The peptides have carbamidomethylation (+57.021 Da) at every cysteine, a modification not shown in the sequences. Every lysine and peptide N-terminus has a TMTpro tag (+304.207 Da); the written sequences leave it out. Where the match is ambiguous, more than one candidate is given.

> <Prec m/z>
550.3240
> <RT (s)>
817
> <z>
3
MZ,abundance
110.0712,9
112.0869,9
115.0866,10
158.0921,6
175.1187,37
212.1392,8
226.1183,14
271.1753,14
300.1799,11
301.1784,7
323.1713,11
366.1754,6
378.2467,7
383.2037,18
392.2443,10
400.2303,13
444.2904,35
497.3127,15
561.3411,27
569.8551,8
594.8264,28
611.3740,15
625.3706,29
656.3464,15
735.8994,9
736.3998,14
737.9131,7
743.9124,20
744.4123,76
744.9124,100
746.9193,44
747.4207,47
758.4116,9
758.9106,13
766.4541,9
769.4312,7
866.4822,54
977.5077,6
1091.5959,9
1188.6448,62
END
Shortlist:
1. RPPQPIQQPQR [very high]
PTMs: only the fixed ones
Calculated mass: 1647.9494 Da
Error: +0.5 ppm
Share of listed intensity explained: 46%
Backbone bonds with an ion: 8 of 10
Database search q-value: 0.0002
Protein's organism: Homo sapiens
Measured neutral mass: 1647.950 Da
Peak assignments:
1188.6448,y10
866.4822,y7
175.1187,y1
625.3706,b8++
594.8264,y10++
561.3411,b7++
383.2037,y3-NH3
497.3127,b6++
656.3464,y5
271.1753,b2-NH3++
226.1183,internal-PQ
400.2303,y3
323.1713,internal-PPQ
392.2443,b4++
1091.5959,y9
112.0869,immonium R-NH3
766.4541,b4-NH3
769.4312,y6
158.0921,y1-NH3
977.5077,y8-NH3

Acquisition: The sample was obtained from Homo sapiens. Recorded for this sample: material: cells. Proteolytic enzyme: trypsin. Ions fragmented via HCD.